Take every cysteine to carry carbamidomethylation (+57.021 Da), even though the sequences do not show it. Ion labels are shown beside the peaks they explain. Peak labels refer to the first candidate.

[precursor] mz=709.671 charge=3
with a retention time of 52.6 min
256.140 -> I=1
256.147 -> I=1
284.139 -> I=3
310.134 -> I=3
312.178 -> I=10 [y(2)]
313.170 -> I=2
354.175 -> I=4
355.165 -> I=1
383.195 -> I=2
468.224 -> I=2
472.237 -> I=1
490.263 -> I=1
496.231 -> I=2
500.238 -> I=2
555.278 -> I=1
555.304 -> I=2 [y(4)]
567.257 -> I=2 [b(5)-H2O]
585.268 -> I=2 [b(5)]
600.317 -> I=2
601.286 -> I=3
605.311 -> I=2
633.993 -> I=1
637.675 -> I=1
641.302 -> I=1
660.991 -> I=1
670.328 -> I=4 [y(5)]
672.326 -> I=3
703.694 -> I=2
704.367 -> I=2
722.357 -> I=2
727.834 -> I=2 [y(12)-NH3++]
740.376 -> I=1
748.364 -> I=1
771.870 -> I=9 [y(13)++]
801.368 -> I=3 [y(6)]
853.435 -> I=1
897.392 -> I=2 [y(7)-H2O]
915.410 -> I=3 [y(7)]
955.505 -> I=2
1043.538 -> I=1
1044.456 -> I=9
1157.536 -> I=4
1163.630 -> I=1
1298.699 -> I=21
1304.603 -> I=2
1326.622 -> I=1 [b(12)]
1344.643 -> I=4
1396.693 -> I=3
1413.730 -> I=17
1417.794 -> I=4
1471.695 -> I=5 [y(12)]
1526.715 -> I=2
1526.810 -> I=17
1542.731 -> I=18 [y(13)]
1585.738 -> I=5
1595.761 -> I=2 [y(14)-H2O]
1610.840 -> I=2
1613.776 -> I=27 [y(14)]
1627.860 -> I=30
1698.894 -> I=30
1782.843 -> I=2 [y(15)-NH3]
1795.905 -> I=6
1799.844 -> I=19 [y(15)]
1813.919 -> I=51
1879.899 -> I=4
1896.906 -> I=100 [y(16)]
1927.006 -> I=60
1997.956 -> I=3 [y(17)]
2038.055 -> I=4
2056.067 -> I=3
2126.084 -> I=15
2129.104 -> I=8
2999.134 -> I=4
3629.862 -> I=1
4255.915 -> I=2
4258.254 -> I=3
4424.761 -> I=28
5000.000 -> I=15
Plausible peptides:
1. ETPWAAESVIQNMDKDHR (firm)
Modifications: none
Molecular formula: C90H139N27O31S
Share of listed intensity explained: 35%
Backbone bonds with an ion: 11 of 17
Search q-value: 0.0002
Precursor neutral mass: 2125.991 Da
Order taken from the database: E7-Q11, K15-D16, H17-R18

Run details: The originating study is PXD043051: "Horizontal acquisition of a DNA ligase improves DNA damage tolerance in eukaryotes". The sample was obtained from Adineta vaga. Sample details: material: whole animal soluble protein extract. The protease here was trypsin. Analysis was carried out on timsTOF Pro.